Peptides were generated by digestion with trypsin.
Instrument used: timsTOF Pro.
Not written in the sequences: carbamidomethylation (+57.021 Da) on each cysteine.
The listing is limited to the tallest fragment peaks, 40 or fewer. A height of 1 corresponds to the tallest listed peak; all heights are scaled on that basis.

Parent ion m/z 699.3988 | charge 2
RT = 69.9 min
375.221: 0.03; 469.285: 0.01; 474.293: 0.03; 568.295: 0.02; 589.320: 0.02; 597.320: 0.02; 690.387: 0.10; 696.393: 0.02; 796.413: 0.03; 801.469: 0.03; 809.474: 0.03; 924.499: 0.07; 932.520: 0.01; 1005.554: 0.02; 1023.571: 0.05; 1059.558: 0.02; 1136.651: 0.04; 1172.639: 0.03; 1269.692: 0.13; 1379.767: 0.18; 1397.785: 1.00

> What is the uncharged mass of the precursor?
Multiplying (m/z − 1.00728) by 2 gives a neutral mass of 1396.783 Da.

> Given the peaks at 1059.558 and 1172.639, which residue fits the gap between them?
That is a gap of 113.081, so it matches leucine or isoleucine (L/I) (residue mass 113.084).

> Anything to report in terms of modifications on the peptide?
No reportable modification.

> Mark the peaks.
375.221	y3 +LDK
474.293	y4 +V
589.320	y5 +D
801.469	y7 +VL
1059.558	y9 +EE
1172.639	y10 +L
1269.692	y11 +P
597.320	b5
696.393	b6 +V
809.474	b7 +L
924.499	b8 +D
1023.571	b9 +V
1136.651	b10 +L
1005.554	b9-H2O
690.387	p-H2O^2
1397.785	p
568.295	internal-PLEEV

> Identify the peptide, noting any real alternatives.
#1 KPLEEVLDVLDK [99%]

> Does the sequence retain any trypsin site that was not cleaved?
No site was missed.

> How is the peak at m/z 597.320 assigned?
For m/z 597.320, the assignment is b5: the first 5 residues (KPLEE), charge 1+.

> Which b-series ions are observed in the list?
b5, b6, b7, b8, b9 and b10.

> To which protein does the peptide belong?
C3/C5 convertase (LOC115204449, A0A673WEB9, Salmo trutta), residues 325 to 336.